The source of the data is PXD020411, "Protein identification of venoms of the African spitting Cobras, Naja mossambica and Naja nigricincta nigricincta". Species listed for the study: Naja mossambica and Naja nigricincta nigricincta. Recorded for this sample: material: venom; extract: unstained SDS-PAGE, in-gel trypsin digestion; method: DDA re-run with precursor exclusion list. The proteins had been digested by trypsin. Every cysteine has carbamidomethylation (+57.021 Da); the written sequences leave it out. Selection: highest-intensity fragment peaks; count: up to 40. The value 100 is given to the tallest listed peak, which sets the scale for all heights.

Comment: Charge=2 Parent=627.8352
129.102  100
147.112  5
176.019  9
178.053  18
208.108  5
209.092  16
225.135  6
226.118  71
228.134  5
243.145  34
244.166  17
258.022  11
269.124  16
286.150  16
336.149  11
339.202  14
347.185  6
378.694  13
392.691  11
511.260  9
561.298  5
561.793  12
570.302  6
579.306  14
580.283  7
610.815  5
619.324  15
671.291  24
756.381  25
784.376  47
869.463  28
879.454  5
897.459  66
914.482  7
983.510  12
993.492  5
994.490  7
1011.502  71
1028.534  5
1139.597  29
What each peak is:
y2 +KP	244.166
b2 +ER	286.150
b4 +PQ	511.260
b5 +C	671.291
b5++	336.149
b6 +I	784.376
b6++	392.691
b7 +L	897.459
b8 +N	1011.502
b9 +K	1139.597
b9++	570.302
b2-NH3	269.124
b7-H2O	879.454
b8-H2O	993.492
b9-H2O++	561.298
b9-NH3++	561.793
a6	756.381
a7	869.463
a8	983.510
precursor-NH3++	619.324
internal-PQ	226.118
internal-LN	228.134
internal-NK	243.145
Best hit: ERPQCILNKP (confidence 99%)
Mods: only the fixed ones; Chemical formula: C53H91N17O16S; Mass error: +0.6 ppm; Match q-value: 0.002; Peptide ends: one end was not made by the enzyme